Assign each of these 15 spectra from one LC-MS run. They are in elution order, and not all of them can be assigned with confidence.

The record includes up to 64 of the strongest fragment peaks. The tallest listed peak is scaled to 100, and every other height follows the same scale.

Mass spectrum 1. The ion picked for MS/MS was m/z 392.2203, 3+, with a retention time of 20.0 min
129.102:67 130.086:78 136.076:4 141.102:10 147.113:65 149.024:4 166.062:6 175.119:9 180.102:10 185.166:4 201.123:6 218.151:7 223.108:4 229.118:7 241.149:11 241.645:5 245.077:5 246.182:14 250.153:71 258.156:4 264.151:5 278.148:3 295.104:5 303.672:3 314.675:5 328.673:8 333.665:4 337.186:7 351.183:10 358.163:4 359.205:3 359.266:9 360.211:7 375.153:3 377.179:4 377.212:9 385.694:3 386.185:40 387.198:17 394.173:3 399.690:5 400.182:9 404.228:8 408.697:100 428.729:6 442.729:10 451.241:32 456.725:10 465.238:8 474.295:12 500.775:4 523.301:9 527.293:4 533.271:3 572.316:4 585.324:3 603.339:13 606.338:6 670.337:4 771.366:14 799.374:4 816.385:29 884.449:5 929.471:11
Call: RTEK(cam)EDLVK 75%
Assignments:
| m/z | ion |
|---|---|
| 129.102 | y1-18 |
| 130.086 | y1-17 |
| 147.113 | y1 |
| 201.123 | DL-28 internal |
| 229.118 | DL internal |
| 245.077 | ED internal |
| 246.182 | y2 |
| 258.156 | b2 |
| 278.148 | b4-17^2+ |
| 351.183 | b5^2+ |
| 358.163 | EDL internal |
| 359.205 | a3 |
| 359.266 | y3 |
| 387.198 | b3 |
| 399.690 | b6-18^2+ |
| 400.182 | b6-17^2+ |
| 408.697 | b6^2+ |
| 456.725 | b7-17^2+ |
| 465.238 | b7^2+ |
| 474.295 | y4 |
| 572.316 | b4 |
| 585.324 | y5-18 |
| 603.339 | y5 |
| 816.385 | b6 |
| 929.471 | b7 |

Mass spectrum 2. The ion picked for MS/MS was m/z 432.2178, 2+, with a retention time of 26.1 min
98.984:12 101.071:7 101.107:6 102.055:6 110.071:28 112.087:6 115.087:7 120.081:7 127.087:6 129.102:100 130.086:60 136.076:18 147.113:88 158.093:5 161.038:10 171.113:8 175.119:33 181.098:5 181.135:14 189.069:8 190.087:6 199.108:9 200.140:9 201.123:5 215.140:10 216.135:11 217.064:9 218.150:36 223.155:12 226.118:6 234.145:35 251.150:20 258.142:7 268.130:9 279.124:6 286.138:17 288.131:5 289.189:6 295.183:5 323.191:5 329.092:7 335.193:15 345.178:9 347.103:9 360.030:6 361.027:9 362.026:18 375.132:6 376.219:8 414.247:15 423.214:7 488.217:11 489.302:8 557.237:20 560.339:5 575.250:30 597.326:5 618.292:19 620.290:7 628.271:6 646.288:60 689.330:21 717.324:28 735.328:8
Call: M(ox)S(-h2o)SALSAAK 65% / M(ox)SS(-h2o)ALSAAK 25%
Positional isomers that this scan does not fully resolve.
Assignments under the best match:
| m/z | ion |
|---|---|
| 101.107 | immonium K |
| 129.102 | y1-18 |
| 130.086 | y1-17 |
| 147.113 | y1 |
| 189.069 | a2 |
| 200.140 | y2-18 |
| 201.123 | y2-17 |
| 217.064 | b2 |
| 218.150 | y2 |
| 289.189 | y3 |
| 375.132 | b4 |
| 376.219 | y4 |
| 423.214 | prec-18^2+ |
| 488.217 | b5 |
| 489.302 | y5 |
| 557.237 | b6-18 |
| 560.339 | y6 |
| 575.250 | b6 |
| 618.292 | a7 |
| 628.271 | b7-18 |
| 646.288 | b7 |
| 689.330 | a8 |
| 717.324 | b8 |

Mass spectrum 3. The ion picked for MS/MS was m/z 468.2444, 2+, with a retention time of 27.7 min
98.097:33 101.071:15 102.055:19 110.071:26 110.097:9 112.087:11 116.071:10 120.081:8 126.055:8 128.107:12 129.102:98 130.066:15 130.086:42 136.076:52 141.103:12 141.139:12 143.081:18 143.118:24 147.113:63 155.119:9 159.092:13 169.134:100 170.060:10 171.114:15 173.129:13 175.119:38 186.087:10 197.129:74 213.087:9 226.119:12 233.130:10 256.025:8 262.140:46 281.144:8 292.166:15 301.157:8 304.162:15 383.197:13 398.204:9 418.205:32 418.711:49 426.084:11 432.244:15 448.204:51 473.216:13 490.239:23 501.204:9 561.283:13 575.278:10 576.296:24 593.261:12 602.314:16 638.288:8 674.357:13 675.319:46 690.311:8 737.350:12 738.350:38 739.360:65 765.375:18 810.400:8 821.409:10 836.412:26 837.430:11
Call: not identified

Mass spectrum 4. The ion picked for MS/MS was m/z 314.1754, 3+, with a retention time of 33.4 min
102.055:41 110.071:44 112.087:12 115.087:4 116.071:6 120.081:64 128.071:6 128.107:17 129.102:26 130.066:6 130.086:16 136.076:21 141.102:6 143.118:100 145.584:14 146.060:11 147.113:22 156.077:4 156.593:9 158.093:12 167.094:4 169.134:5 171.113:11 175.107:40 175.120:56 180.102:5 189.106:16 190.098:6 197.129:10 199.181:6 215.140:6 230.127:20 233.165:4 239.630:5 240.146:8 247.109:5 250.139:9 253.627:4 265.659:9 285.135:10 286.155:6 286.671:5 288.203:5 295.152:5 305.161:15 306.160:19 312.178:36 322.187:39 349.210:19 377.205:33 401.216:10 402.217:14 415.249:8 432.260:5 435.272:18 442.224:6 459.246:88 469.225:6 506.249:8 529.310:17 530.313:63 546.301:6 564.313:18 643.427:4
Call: (+26)-RGHEIFR 80%
Assignments:
| m/z | ion |
|---|---|
| 102.055 | immonium E |
| 110.071 | immonium H |
| 112.087 | immonium R-17 |
| 120.081 | immonium F |
| 158.093 | y1-17 |
| 175.120 | y1 |
| 180.102 | b3-18^2+ |
| 189.106 | b3^2+ |
| 240.146 | b2 |
| 253.627 | b4^2+ |
| 305.161 | y2-17 |
| 322.187 | y2 |
| 349.210 | a3 |
| 377.205 | b3 |
| 435.272 | y3 |
| 506.249 | b4 |
| 546.301 | y4-18 |
| 564.313 | y4 |

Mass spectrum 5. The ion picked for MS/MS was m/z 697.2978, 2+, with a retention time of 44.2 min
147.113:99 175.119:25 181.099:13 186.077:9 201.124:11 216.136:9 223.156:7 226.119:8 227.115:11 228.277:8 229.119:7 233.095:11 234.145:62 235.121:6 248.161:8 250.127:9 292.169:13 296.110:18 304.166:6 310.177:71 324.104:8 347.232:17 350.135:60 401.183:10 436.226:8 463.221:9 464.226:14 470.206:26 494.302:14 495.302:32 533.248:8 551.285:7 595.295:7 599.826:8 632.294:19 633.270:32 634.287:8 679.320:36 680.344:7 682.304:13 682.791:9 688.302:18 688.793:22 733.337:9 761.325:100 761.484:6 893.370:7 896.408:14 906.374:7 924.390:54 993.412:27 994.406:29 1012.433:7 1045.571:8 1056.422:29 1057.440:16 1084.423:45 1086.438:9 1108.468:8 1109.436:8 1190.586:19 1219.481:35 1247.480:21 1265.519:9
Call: RQN(deam)TMEYC(cam)YK 95%
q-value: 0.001
Assignments:
| m/z | ion |
|---|---|
| 147.113 | y1 |
| 233.095 | TM internal |
| 292.169 | y2-18 |
| 296.110 | YC(cam)-28 internal |
| 310.177 | y2 |
| 324.104 | YC(cam) internal |
| 470.206 | y3 |
| 632.294 | b5 |
| 633.270 | y4 |
| 688.302 | prec-18^2+ |
| 688.793 | prec-17^2+ |
| 761.325 | b6 |
| 893.370 | y6 |
| 906.374 | b7-18 |
| 924.390 | b7 |
| 994.406 | y7 |
| 1056.422 | a8 |
| 1084.423 | b8 |
| 1109.436 | y8 |
| 1219.481 | y9-18 |
| 1247.480 | b9 |

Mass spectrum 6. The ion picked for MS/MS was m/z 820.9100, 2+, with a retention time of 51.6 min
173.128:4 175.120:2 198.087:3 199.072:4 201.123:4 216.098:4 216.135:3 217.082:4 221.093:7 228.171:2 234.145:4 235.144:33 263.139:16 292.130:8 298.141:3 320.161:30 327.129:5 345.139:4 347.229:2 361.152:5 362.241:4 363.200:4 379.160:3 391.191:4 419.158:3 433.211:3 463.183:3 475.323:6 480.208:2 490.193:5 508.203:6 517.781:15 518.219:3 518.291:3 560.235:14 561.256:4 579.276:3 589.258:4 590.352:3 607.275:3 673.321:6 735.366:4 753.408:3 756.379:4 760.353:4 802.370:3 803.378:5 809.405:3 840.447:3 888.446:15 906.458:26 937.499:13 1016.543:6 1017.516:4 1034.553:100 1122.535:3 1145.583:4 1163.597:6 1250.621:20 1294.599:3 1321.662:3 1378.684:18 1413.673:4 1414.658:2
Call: no reliable match

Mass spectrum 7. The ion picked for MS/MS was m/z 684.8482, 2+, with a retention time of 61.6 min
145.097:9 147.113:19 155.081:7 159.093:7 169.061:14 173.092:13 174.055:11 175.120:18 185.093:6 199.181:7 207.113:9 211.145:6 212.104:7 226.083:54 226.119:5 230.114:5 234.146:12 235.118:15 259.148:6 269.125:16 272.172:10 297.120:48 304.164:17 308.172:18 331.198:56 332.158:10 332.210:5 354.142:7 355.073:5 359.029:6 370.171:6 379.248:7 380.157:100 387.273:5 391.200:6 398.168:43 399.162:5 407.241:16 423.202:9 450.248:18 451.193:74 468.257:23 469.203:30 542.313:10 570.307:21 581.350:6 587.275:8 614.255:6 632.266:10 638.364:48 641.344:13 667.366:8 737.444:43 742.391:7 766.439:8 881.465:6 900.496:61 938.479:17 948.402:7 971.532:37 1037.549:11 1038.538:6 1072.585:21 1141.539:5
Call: AN(-nh3)GATAYVGIHPSK 75%
Assignments:
| m/z | ion |
|---|---|
| 145.097 | AT-28 internal |
| 147.113 | y1 |
| 155.081 | AT-18 internal |
| 169.061 | b2 |
| 173.092 | AT internal |
| 185.093 | PS internal |
| 212.104 | GAT-18 internal |
| 226.083 | b3 |
| 230.114 | GAT internal |
| 234.146 | y2 |
| 235.118 | HP internal |
| 269.125 | a4 |
| 297.120 | b4 |
| 308.172 | GIH internal |
| 331.198 | y3 |
| 370.171 | a5 |
| 380.157 | b5-18 |
| 391.200 | AYVG internal |
| 398.168 | b5 |
| 407.241 | VGIH internal |
| 450.248 | y4-18 |
| 451.193 | b6-18 |
| 468.257 | y4 |
| 469.203 | b6 |
| 614.255 | b7-18 |
| 632.266 | b7 |
| 638.364 | y6 |
| 900.496 | y8 |
| 971.532 | y9 |
| 1072.585 | y10 |

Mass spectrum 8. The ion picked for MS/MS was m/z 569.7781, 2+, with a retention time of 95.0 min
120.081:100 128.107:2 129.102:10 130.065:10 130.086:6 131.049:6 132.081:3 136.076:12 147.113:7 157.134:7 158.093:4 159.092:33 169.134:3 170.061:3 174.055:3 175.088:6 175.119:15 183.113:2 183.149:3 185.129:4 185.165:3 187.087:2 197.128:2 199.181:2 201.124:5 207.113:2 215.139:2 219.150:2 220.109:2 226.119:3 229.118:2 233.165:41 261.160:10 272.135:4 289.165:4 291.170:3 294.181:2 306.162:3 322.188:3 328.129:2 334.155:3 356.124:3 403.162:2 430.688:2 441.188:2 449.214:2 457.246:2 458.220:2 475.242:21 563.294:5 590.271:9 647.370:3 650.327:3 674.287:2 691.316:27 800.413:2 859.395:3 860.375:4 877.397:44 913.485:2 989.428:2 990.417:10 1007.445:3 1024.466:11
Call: IFWTDWNR isolated at M+1 99%
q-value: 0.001
Assignments:
| m/z | ion |
|---|---|
| 120.081 | immonium F |
| 158.093 | y1-17 |
| 159.092 | immonium W |
| 175.119 | y1 |
| 233.165 | a2 |
| 261.160 | b2 |
| 272.135 | y2-17 |
| 289.165 | y2 |
| 306.162 | FW-28 internal |
| 334.155 | FW internal |
| 403.162 | WTD internal |
| 430.688 | y6-17^2+ |
| 458.220 | y3-17 |
| 475.242 | y3 |
| 590.271 | y4 |
| 674.287 | y5-17 |
| 691.316 | y5 |
| 860.375 | y6-17 |
| 877.397 | y6 |
| 1007.445 | y7-17 |
| 1024.466 | y7 |

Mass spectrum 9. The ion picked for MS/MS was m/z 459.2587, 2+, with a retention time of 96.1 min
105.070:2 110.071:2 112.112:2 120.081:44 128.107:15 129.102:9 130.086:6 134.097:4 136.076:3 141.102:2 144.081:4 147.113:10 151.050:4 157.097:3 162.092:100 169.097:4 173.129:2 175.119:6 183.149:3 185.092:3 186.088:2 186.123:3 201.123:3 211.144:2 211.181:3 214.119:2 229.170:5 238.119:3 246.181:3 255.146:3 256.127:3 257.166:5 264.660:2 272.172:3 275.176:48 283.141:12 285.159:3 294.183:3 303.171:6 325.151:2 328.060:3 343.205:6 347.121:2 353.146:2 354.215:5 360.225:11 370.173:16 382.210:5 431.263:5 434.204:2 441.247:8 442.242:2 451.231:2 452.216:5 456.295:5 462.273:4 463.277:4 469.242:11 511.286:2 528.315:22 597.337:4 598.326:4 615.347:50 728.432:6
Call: (ac)-FISPANVK 85%
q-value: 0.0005
Assignments:
| m/z | ion |
|---|---|
| 120.081 | immonium F |
| 129.102 | y1-18 |
| 130.086 | y1-17 |
| 141.102 | PA-28 internal |
| 147.113 | y1 |
| 157.097 | SP-28 internal |
| 162.092 | a1 |
| 169.097 | PA internal |
| 173.129 | IS-28 internal |
| 185.092 | SP internal |
| 186.088 | AN internal |
| 186.123 | NV-28 internal |
| 201.123 | IS internal |
| 214.119 | NV internal |
| 238.119 | SPA-18 internal |
| 246.181 | y2 |
| 256.127 | SPA internal |
| 264.660 | y5^2+ |
| 275.176 | a2 |
| 283.141 | PAN internal |
| 285.159 | b2-18 |
| 303.171 | b2 |
| 360.225 | y3 |
| 370.173 | SPAN internal |
| 382.210 | PANV internal |
| 431.263 | y4 |
| 469.242 | b4-18 |
| 511.286 | y5-17 |
| 528.315 | y5 |
| 597.337 | y6-18 |
| 598.326 | y6-17 |
| 615.347 | y6 |
| 728.432 | y7 |

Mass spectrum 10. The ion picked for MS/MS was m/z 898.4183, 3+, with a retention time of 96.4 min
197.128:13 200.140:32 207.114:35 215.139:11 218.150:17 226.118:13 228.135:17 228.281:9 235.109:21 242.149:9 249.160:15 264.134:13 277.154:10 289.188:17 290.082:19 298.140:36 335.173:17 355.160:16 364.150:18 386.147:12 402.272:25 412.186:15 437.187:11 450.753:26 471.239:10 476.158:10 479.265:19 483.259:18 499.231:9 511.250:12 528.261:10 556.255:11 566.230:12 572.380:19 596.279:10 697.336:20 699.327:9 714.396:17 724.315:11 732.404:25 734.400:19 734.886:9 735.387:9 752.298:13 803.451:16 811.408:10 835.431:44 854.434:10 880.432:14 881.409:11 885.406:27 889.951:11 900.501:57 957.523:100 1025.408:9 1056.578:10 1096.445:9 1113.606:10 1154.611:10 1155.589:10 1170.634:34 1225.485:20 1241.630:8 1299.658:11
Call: LYC(cam)EWSEGAEPAEGGVGPAC(cam)GILAAK isolated at M+1 99%
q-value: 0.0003
Assignments:
| m/z | ion |
|---|---|
| 200.140 | y2-18 |
| 218.150 | y2 |
| 226.118 | GPA internal |
| 249.160 | a2 |
| 277.154 | b2 |
| 289.188 | y3 |
| 290.082 | C(cam)E internal |
| 298.140 | AEP internal |
| 355.160 | GAEP internal |
| 386.147 | GPAC(cam) internal |
| 402.272 | y4 |
| 412.186 | PAEGG internal |
| 437.187 | b3 |
| 450.753 | y9^2+ |
| 476.158 | C(cam)EW internal |
| 479.265 | y10^2+ |
| 511.250 | PAEGGV internal |
| 566.230 | b4 |
| 572.380 | y6 |
| 732.404 | y7 |
| 803.451 | y8 |
| 854.434 | y19-17^2+ |
| 900.501 | y9 |
| 957.523 | y10 |
| 1025.408 | b8 |
| 1056.578 | y11 |
| 1096.445 | b9 |
| 1113.606 | y12 |
| 1170.634 | y13 |
| 1225.485 | b10 |

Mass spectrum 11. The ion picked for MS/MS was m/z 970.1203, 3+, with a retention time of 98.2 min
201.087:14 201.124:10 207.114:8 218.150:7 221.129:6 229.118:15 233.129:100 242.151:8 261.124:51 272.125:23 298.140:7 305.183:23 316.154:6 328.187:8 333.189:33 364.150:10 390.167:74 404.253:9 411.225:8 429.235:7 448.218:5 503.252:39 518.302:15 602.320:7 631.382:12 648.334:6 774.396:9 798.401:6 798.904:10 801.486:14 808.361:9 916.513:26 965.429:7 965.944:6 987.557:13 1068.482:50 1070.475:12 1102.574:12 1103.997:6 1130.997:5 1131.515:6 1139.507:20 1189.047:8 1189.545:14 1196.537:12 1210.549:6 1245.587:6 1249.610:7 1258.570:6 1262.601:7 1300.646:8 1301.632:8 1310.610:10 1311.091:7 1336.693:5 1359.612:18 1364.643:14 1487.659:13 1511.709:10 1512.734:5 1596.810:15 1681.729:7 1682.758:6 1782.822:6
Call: AYELVANYFRGHQYQPYC(cam)SIDGTR 40%
Assignments:
| m/z | ion |
|---|---|
| 207.114 | a2 |
| 316.154 | y6-17^2+ |
| 333.189 | y3 |
| 364.150 | b3 |
| 448.218 | y4 |
| 648.334 | y6 |
| 808.361 | y7 |
| 1068.482 | y9 |
| 1131.515 | y18^2+ |
| 1196.537 | y10 |
| 1359.612 | y11 |
| 1487.659 | y12 |
| 1681.729 | y14 |

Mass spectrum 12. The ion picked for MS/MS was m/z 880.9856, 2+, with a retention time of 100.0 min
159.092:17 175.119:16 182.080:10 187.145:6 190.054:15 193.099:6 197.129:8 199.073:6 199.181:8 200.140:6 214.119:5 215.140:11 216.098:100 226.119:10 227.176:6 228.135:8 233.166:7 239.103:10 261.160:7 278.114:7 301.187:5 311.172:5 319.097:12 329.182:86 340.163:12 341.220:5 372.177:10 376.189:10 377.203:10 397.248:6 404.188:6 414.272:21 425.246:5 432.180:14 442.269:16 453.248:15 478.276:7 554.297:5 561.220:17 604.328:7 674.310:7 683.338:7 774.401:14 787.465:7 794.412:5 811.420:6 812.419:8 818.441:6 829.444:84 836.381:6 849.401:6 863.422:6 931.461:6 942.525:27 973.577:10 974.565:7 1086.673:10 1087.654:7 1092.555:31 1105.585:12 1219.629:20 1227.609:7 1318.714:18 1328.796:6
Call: TNLIVNYLPQNITEK isolated at M+1 99%
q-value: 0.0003
Assignments:
| m/z | ion |
|---|---|
| 187.145 | IT-28 internal |
| 197.129 | IT-18 internal |
| 199.073 | b2-17 |
| 199.181 | LI-28 internal |
| 200.140 | NL-28 internal |
| 214.119 | VN internal |
| 215.140 | IT internal |
| 216.098 | b2 |
| 226.119 | PQ internal |
| 227.176 | LI internal |
| 228.135 | NL internal |
| 278.114 | NY internal |
| 301.187 | a3 |
| 311.172 | b3-18 |
| 329.182 | b3 |
| 340.163 | PQN internal |
| 341.220 | NLI internal |
| 377.203 | y3 |
| 414.272 | a4 |
| 425.246 | b4-17 |
| 442.269 | b4 |
| 453.248 | LPQN internal |
| 554.297 | PQNIT internal |
| 604.328 | y5 |
| 683.338 | PQNITE internal |
| 811.420 | y7-18 |
| 812.419 | y7-17 |
| 818.441 | b7 |
| 829.444 | y7 |
| 942.525 | y8 |
| 1105.585 | y9 |
| 1219.629 | y10 |
| 1318.714 | y11 |

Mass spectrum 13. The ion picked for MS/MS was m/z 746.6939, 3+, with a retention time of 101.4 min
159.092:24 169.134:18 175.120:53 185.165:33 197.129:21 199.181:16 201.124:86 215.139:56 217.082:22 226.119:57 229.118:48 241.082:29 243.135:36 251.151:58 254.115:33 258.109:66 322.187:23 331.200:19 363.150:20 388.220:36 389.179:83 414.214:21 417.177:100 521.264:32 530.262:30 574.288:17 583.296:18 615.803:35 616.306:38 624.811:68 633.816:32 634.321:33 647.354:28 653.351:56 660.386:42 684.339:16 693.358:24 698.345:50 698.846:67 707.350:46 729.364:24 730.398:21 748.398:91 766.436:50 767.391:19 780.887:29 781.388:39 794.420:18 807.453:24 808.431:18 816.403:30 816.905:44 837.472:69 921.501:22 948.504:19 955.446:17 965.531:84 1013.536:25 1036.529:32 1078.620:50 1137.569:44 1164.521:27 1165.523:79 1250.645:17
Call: LHYIGHSQGATTFFALMSEQ 90%
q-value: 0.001
Assignments:
| m/z | ion |
|---|---|
| 251.151 | b2 |
| 258.109 | y2-18 |
| 363.150 | y3 |
| 414.214 | b3 |
| 574.288 | b11-18^2+ |
| 583.296 | b11^2+ |
| 624.811 | b12-18^2+ |
| 633.816 | b12^2+ |
| 634.321 | b12^2+ isotope |
| 698.345 | b13-18^2+ |
| 698.846 | b13-18^2+ isotope |
| 707.350 | b13^2+ |
| 780.887 | b14^2+ |
| 781.388 | b14^2+ isotope |
| 816.403 | b15^2+ |
| 816.905 | b15^2+ isotope |

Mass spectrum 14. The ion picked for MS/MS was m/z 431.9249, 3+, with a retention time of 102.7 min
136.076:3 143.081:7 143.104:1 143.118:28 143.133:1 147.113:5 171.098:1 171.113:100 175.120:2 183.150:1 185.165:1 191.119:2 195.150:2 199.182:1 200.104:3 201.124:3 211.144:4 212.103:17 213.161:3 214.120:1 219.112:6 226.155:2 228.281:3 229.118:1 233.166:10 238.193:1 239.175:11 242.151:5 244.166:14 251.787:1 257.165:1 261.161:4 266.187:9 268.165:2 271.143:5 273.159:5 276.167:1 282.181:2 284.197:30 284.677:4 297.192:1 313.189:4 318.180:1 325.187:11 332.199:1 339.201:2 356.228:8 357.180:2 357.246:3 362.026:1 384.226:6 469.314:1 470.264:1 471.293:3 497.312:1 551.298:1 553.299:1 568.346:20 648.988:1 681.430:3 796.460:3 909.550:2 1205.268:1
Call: AAAGLLDLPNLPK isolated at M+1 99%
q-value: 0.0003
Assignments:
| m/z | ion |
|---|---|
| 143.081 | b2 |
| 147.113 | y1 |
| 200.104 | AAG internal |
| 214.120 | b3 |
| 226.155 | y2-18 |
| 242.151 | AGL internal |
| 244.166 | y2 |
| 271.143 | b4 |
| 276.167 | y5-17^2+ |
| 284.197 | GLL internal |
| 284.677 | y5^2+ |
| 313.189 | AAGL internal |
| 325.187 | LPN internal |
| 356.228 | a5 |
| 357.246 | y3 |
| 384.226 | b5 |
| 469.314 | a6 |
| 471.293 | y4 |
| 497.312 | b6 |
| 568.346 | y5 |
| 681.430 | y6 |
| 796.460 | y7 |
| 909.550 | y8 |

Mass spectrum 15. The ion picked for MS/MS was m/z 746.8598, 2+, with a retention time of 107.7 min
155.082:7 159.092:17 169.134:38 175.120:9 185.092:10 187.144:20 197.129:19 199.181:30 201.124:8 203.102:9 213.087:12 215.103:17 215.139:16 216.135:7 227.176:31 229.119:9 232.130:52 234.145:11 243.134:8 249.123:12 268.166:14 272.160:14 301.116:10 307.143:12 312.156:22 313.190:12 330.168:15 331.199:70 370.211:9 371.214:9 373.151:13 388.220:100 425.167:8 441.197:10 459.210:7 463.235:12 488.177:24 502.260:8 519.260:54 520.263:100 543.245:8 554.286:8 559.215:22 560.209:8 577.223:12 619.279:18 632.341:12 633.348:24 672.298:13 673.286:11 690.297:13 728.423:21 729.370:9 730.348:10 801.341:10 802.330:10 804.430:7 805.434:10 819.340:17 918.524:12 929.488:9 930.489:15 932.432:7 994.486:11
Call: EFNDALELDTIVN 90%
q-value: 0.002
Assignments:
| m/z | ion |
|---|---|
| 215.103 | y2-17 |
| 232.130 | y2 |
| 249.123 | a2 |
| 301.116 | NDA internal |
| 373.151 | b3-18 |
| 488.177 | b4-18 |
| 559.215 | b5-18 |
| 560.209 | b5-17 |
| 577.223 | b5 |
| 672.298 | b6-18 |
| 673.286 | b6-17 |
| 690.297 | b6 |
| 801.341 | b7-18 |
| 802.330 | b7-17 |
| 819.340 | b7 |
| 932.432 | b8 |

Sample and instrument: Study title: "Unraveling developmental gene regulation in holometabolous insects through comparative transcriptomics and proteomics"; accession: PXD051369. The sample originates from Bombyx mori. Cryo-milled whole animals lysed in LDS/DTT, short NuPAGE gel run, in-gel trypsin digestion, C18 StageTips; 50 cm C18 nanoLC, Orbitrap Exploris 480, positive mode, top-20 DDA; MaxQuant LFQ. Sample details: material: whole animal; time: egg, freshly laid (white); stage: egg. For digestion, trypsin was used. Mass spectrometer Orbitrap Exploris 480, fragmentation HCD.